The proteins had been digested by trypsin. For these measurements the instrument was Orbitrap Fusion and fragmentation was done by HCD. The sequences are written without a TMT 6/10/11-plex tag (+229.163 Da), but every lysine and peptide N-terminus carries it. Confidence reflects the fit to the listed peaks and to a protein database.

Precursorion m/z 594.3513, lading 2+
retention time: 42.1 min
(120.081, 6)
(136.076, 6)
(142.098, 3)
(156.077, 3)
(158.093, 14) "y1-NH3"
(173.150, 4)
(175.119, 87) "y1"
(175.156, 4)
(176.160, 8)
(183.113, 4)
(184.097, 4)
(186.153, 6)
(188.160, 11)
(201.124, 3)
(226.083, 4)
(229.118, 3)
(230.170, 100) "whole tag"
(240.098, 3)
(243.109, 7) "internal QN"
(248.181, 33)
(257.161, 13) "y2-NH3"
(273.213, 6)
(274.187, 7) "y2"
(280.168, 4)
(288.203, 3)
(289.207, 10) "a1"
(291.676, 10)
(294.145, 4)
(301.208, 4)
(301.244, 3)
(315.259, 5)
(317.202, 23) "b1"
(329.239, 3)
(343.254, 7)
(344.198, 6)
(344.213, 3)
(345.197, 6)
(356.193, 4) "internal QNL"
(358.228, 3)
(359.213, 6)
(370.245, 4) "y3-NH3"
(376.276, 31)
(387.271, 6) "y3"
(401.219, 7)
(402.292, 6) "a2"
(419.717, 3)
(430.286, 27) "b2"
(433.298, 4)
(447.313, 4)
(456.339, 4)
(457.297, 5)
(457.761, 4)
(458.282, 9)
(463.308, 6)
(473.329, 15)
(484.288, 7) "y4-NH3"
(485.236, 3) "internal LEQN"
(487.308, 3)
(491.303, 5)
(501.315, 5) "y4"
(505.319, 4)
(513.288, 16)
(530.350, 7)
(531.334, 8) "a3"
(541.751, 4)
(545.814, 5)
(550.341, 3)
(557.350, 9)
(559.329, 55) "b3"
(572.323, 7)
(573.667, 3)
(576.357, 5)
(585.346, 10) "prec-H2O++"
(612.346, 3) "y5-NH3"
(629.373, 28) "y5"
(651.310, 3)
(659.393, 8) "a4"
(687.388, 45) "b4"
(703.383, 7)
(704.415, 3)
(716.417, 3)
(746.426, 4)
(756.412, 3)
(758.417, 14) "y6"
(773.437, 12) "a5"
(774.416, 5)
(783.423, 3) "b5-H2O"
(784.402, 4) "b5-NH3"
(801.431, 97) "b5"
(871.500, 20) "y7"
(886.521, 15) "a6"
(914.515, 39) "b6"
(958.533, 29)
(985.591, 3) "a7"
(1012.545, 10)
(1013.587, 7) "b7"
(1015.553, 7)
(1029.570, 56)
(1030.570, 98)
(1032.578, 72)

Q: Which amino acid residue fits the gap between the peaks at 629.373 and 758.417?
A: Spacing 129.044 -> glutamate (E), residue mass 129.043.

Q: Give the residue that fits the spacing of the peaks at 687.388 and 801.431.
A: The gap amounts to 114.043; the matching residue is asparagine (N) at residue mass 114.043.

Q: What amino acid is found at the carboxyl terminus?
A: The residue is arginine (R).

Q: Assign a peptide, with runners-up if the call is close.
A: SLEQNLVR 99%

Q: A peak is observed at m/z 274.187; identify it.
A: The peak at m/z 274.187 comes from y2, that is, the last 2 residues (VR), charge 1+.

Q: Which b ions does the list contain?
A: b1, b2, b3, b4, b5, b6 and b7.